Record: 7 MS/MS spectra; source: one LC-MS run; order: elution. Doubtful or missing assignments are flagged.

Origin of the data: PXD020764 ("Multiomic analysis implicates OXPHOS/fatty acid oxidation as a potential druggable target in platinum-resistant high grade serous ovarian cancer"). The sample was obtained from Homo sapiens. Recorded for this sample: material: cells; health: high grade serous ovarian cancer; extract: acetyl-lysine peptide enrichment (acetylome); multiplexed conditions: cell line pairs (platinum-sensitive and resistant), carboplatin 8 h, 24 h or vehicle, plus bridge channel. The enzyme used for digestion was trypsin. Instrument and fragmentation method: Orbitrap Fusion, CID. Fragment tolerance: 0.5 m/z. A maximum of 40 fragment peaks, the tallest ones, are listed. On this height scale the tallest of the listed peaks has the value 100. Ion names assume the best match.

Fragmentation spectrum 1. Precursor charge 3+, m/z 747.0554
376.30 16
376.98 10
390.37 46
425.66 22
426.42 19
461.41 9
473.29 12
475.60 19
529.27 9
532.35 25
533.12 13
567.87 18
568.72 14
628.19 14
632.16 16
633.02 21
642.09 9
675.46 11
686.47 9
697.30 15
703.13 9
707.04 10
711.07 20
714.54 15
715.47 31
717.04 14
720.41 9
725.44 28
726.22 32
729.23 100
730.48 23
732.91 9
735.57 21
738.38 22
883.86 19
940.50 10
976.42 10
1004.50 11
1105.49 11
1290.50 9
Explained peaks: y4 at 473.29 | y6 +NV at 686.47 | y13^2 at 730.48 | b2 +(tmt)-EK(ac) at 529.27 | b4^2 +LH at 390.37 | b5^2 +A at 425.66 | b6^2 +V at 475.60 | b7^2 +N at 532.35 | b8^2 +A at 567.87 | b10^2 +EE at 697.30 | b13^2 +C(cam)NV at 883.86 | b15^2 +LQ at 1004.50
First choice: (tmt)-EK(ac)LHAVNAEEC(cam)NVLQGR picked at isotope +1
Estimated confidence: 85%
Competing matches: (tmt)-EK(ac)LHAVNAEEC(cam)N(deam)VLQGR - 15%
Chemical formula: C91[13C]4H157N28[15N]O31S; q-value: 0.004; Source protein: Enoyl-CoA delta isomerase 2 (ECI2, O75521)

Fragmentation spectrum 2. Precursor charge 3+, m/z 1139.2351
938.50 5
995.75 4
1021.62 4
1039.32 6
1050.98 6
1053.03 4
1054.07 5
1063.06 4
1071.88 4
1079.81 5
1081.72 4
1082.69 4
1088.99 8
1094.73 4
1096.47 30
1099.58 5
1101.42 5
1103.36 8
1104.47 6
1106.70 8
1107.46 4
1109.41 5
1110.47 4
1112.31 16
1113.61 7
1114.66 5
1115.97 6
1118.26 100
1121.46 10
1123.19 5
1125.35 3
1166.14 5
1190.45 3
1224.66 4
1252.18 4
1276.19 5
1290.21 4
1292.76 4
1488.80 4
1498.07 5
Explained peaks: y11 at 1224.66 | y19^2 at 1063.06 | b6 at 1021.62 | b13^2 at 938.50 | b16^2 +ISD at 1096.47
First choice: (tmt)-QLYEEEIRELQSQISDTSVVLSM(ox)DNSR picked at isotope +1
Estimated confidence: 45%

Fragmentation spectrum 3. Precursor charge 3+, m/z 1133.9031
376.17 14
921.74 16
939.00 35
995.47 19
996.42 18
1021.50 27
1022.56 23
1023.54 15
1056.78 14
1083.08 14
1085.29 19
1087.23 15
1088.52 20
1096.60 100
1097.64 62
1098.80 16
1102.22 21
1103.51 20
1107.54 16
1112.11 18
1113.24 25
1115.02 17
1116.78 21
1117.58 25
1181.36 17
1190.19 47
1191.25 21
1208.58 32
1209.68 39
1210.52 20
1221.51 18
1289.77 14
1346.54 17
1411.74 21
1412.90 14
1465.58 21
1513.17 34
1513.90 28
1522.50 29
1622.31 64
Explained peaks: y3 +NSR at 376.17 | y10 at 1107.54 | y11 +T at 1208.58 | y21^2 at 1190.19 | y25^2 at 1465.58 | b6 at 1021.50 | b13^2 at 939.00 | b14^2 +I at 995.47 | b16^2 +SD at 1096.60 | b20^2 at 1289.77 | b21^2 +L at 1346.54 | b24^2 +SMD at 1513.17 | b7-17 at 1117.58
First choice: (tmt)-QLYEEEIRELQSQ(deam)ISDTSVVLSMDNSR
Estimated confidence: 40%
Competing matches: (tmt)-QLYEEEIRELQ(deam)SQISDTSVVLSMDNSR - 30%; (tmt)-Q(deam)LYEEEIRELQSQISDTSVVLSMDNSR - 15%

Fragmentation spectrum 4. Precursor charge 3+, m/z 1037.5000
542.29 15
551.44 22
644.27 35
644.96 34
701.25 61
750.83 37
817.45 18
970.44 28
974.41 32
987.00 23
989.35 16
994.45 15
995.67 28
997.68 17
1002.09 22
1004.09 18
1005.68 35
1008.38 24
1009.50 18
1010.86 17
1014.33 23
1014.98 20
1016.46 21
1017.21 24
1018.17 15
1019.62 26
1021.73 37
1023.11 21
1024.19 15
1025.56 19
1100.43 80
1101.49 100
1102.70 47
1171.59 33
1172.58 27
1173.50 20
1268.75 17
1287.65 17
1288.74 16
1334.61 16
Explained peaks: y6 at 817.45 | y8 +PW at 1100.43 | y9 +A at 1171.59 | y10 +Y at 1334.61 | b8 at 1101.49 | b9 +W at 1287.65 | b11^2 +LV at 750.83 | b15^2 at 1005.68 | b7-18 or b14^2 at 970.44 | y9 M+1 at 1172.58 | b9 M+1 at 1288.74
First choice: (tmt)-EVIQSDSLWLVEFYAPWC(cam)GHC(cam)QR picked at isotope +1
Estimated confidence: 55%

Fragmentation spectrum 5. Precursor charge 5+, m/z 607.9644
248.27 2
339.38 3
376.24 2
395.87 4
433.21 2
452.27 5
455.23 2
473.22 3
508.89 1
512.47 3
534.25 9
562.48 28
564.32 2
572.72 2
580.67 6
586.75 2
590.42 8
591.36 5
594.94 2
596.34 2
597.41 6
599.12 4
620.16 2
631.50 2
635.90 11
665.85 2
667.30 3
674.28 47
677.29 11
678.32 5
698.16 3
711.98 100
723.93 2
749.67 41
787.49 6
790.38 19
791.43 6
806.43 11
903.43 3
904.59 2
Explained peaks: b10^2 at 667.30 | y13-17^3 or y13-18^3 at 562.48 | y3-18 or y10^2 at 674.28
First choice: (tmt)-IGLETSLRYAIQLITAASLVC(cam)RK(tmt) picked at isotope +1
Estimated confidence: 75%

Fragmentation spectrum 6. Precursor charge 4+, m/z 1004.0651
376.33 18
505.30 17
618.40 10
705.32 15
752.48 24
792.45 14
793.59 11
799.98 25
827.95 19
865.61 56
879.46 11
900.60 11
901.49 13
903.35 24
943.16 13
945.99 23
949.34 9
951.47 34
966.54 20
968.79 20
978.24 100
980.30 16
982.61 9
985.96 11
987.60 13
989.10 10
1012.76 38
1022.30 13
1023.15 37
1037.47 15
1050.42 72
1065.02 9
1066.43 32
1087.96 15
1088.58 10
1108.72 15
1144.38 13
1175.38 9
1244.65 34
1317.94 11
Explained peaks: y1 +K(tmt) at 376.33 | y4 +FDN at 752.48 | y5 +I at 865.61 | b13^2 at 980.30 | b24^3 at 1087.96 | b26^3 +FD at 1175.38
First choice: (tmt)-SIVDYK(tmt)PNLDLLEQQHQLIQEALIFDNK(tmt) picked at isotope +1
Estimated confidence: 55%

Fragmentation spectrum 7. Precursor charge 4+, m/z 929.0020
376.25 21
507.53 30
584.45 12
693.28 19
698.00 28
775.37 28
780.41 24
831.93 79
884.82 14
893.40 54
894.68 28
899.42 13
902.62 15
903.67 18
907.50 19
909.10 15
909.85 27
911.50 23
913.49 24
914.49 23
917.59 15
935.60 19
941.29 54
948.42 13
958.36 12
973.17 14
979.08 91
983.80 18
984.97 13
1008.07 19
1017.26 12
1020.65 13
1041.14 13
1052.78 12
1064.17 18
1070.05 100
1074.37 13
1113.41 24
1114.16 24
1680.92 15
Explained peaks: y1 +K(tmt) at 376.25 | y2 +M at 507.53 | y4 +DA at 693.28 | y5 +S at 780.41 | y6 +I at 893.40 | y18^2 at 1074.37 | b9^2 at 584.45 | b11^2 +QV at 698.00
First choice: (tmt)-PVTTPEEIAQVATISANGDK(ac)EIGNIISDAMK(tmt)
Estimated confidence: 90%
Chemical formula: C155[13C]8H272N38[15N]2O55S; Source protein: 60 kDa heat shock protein, mitochondrial (HSPD1, P10809)